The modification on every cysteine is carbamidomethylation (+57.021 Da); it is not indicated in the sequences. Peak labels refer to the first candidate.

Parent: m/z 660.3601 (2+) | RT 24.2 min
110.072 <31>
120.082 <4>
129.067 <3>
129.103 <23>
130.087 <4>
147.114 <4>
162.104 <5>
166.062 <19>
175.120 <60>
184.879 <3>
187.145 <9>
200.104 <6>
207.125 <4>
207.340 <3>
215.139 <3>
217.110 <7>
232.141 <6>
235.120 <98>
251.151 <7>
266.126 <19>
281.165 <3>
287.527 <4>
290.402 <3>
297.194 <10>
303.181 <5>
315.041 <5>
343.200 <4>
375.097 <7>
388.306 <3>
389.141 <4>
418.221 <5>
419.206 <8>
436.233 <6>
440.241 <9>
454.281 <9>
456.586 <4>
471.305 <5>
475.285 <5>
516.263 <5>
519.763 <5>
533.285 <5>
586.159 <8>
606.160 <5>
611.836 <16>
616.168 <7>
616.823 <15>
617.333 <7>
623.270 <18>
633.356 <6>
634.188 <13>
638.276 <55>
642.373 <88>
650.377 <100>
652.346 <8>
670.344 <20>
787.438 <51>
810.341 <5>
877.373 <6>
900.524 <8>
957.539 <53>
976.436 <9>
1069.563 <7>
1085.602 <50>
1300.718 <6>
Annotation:
* 175.12 = y(1)
* 303.18 = y(2)
* 440.24 = y(3)
* 650.38 = y(5)
* 787.44 = y(6)
* 900.52 = y(7)
* 957.54 = y(8)
* 1085.60 = y(9)
* 611.84 = y(10)++
* 235.12 = b(2)
* 533.29 = b(5)
* 670.34 = b(6)
* 633.36 = y(5)-NH3
* 217.11 = b(2)-H2O
* 516.26 = b(5)-NH3
* 207.13 = a(2)
* 251.15 = int. LH
* 266.13 = int. HQ
* 436.23 = int. HQGL
* 110.07 = immonium H
Top candidate: PHQGLHPIHQR, probability 0.99
Modifications: none | Molecular formula: C58H90N22O14 | Error: +3.8 ppm | From protein: Spermatogenesis-associated protein 13 (SPATA13, Q96N96) | Location: 604-614 | Measured neutral mass: 1318.706 Da | Residues the ladder does not order: P7-I8

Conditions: Organism: Homo sapiens. Fragmentation | HCD.